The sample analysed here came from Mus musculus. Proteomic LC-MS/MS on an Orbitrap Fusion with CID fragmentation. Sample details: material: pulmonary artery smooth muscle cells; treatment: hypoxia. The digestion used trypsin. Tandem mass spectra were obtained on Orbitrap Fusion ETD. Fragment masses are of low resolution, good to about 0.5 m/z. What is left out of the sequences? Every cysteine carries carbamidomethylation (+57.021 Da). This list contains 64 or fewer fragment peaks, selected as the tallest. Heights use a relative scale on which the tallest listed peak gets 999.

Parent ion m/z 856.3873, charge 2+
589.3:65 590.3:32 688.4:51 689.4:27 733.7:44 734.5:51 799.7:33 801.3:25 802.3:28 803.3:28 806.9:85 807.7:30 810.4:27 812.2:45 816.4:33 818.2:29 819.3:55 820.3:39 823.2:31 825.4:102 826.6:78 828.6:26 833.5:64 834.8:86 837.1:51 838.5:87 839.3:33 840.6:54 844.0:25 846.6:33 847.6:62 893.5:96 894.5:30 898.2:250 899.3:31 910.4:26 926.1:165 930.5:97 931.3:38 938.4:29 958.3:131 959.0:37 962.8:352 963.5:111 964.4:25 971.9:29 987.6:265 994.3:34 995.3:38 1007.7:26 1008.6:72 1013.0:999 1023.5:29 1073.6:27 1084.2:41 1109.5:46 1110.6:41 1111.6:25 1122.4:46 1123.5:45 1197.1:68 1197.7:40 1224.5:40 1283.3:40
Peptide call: FVVDEQTPSCICEK
Certainty: 90%
Formula: C72H114N18O26S2; Calculated mass: 1710.7593 Da; Explained intensity: 12%; Bonds covered: 3 of 13; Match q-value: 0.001; Observed mass: 1710.760 Da; Stretches of unproven order: F1-E5, P8-K14
Explained peaks:
  893.5 y7
  994.3 y8
  1122.4 y9
  819.3 b7
  801.3 b7-18
  802.3 b7-17
  898.2 b8-18
  894.5 y7 M+1